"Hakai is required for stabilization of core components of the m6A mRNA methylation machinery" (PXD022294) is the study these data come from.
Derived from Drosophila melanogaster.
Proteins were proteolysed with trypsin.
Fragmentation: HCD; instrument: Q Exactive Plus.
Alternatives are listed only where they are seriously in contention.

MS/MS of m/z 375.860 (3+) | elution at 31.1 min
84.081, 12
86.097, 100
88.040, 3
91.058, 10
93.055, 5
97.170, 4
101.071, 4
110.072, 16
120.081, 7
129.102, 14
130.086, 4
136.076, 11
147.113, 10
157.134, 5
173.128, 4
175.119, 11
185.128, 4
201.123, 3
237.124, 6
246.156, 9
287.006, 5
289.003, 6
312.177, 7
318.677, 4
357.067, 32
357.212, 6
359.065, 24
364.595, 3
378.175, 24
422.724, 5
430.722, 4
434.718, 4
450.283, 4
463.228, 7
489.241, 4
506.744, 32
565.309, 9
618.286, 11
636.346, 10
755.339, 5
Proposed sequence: ISGLHENEAR
Assignment confidence: almost certain
Alternative assignments: none
Molecular formula: C46H76N16O17 | Theoretical neutral mass: 1124.5574 Da | Cleavages seen: 8 of 9
Fragment ions: 86.097 [Imm-L/I], 110.072 [Imm-H], 173.128 [a2], 175.119 [y1], 201.123 [b2], 246.156 [y2], 378.175 [y6++], 434.718 [y7++], 463.228 [y8++], 489.241 [y4], 506.744 [y9++], 618.286 [y5], 755.339 [y6]